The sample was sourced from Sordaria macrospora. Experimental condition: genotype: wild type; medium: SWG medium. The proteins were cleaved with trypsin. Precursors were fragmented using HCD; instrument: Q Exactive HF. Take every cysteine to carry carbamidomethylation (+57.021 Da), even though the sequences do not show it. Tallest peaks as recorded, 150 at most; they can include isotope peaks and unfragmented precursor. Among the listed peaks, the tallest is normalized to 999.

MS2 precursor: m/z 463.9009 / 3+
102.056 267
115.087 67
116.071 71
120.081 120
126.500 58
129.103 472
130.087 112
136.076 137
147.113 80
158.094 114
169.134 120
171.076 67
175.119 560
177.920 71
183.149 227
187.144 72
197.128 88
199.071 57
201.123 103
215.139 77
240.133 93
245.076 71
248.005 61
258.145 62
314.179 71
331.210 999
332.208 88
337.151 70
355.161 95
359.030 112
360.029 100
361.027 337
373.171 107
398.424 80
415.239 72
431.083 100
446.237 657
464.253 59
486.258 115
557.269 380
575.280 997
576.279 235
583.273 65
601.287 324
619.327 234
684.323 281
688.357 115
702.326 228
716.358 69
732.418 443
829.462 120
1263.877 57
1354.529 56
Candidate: KEDLDTLEDGVR (high)
Monoisotopic mass: 1388.6783 Da | Precursor mass error: +1.8 ppm | Matched intensity: 61% | From protein: NmrA-like domain-containing protein (SMACR_06926, A0A8S8ZX20) | Measured neutral mass: 1388.681 Da
Ions assigned: {"331.210": "y3", "575.280": "y5", "446.237": "y4", "175.119": "y1", "557.269": "y5-H2O", "601.287": "b5", "684.323": "b6-H2O", "102.056": "imm(E)", "576.279": "y5+i", "702.326": "b6", "688.357": "y6", "486.258": "b4", "158.094": "y1-NH3", "373.171": "b3", "355.161": "b3-H2O", "240.133": "b2-H2O", "197.128": "internal-TL-H2O", "215.139": "internal-TL", "187.144": "internal-TL-CO", "314.179": "y3-NH3", "245.076": "internal-ED", "583.273": "b5-H2O", "258.145": "b2"}